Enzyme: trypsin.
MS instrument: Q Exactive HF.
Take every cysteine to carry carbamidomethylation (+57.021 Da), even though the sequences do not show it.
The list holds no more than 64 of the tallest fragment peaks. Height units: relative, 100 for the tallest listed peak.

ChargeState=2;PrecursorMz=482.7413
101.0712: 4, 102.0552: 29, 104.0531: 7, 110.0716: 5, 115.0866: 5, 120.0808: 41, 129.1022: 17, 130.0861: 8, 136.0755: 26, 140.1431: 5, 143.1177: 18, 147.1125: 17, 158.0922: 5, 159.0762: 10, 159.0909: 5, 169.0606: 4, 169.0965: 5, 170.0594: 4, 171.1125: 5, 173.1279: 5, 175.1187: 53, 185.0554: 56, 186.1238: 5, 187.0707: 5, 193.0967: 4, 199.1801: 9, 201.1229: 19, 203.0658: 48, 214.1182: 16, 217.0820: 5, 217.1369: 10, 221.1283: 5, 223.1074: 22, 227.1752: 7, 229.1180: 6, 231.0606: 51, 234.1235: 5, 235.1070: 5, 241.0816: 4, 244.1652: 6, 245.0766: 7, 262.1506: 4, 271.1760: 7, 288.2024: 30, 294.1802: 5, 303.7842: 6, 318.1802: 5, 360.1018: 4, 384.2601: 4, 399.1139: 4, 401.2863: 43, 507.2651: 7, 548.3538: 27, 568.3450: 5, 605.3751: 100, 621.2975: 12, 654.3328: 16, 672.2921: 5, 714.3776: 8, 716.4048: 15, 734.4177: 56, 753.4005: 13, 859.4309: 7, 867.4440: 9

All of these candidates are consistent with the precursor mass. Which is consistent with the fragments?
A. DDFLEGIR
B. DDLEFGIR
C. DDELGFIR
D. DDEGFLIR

Answer: D (DDEGFLIR). For the b and y ions, the match counts are 5 for A, 4 for B, 6 for C and 8 for D.

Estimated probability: 99%
Peak identities: 605.3751: y5 | 734.4177: y6 | 175.1187: y1 | 231.0606: b2 | 203.0658: a2 | 401.2863: y3 | 120.0808: imm. F | 288.2024: y2 | 102.0552: imm. E | 548.3538: y4 | 716.4048: y6-H2O | 159.0762: internal EG-CO | 199.1801: internal LI-CO | 245.0766: internal DE | 271.1760: y2-NH3 | 227.1752: internal LI | 187.0707: internal EG | 217.0820: internal DE-CO | 318.1802: internal GFL | 158.0922: y1-NH3 | 360.1018: b3 | 399.1139: b4-H2O | 384.2601: y3-NH3 | 169.0606: internal EG-H2O